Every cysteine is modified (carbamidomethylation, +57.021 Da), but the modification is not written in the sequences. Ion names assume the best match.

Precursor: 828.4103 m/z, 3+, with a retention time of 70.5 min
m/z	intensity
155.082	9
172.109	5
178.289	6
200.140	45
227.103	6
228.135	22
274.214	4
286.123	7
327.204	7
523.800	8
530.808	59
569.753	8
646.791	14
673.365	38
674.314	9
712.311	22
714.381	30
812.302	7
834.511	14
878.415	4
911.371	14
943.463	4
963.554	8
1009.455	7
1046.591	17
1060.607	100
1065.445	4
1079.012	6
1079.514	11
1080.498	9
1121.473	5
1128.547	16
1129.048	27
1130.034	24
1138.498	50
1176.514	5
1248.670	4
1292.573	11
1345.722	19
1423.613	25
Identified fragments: nothing assigned
Peptide matches: no reliable match
Observed mass: 2482.209 Da

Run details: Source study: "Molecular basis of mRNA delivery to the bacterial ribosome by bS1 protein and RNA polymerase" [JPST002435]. Species of origin: Escherichia coli. Conditions of this sample: fraction: peptide SEC fraction 8. Peptides were generated by digestion with trypsin. Which instrument and fragmentation? Orbitrap Fusion Lumos and HCD.